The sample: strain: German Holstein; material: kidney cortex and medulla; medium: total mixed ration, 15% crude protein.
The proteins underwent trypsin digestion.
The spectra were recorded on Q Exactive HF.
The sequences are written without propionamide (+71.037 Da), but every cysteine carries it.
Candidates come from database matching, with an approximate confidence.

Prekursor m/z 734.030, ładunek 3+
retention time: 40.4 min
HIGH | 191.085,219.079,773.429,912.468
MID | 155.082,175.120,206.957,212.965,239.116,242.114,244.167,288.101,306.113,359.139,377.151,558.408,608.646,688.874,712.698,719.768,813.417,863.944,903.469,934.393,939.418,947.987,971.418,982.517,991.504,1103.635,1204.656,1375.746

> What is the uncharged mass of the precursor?
Neutral mass = 3 × (m/z − 1.00728) = 2199.068 Da.

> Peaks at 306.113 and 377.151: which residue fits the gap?
Subtraction gives 71.038, which matches the residue mass of alanine (A) (71.037).

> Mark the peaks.
- 175.12: y1
- 773.43: y7
- 1103.64: y10
- 1204.66: y11
- 1375.75: y13
- 813.42: y15(2+)
- 863.94: y16(2+)
- 912.47: y17(2+)
- 947.99: y18(2+)
- 991.50: y19(2+)
- 219.08: b2
- 306.11: b3
- 377.15: b4
- 903.47: y17-H2O(2+)
- 982.52: y19-H2O(2+)
- 155.08: b2-CH4SO
- 242.11: b3-CH4SO
- 288.10: b3-H2O
- 359.14: b4-H2O
- 191.09: a2
- 712.70: p-CH4SO(3+)

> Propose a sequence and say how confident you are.
M[Oxidation]ASAPTSYGNTTTKPMGLLSR
Confidence: 0.99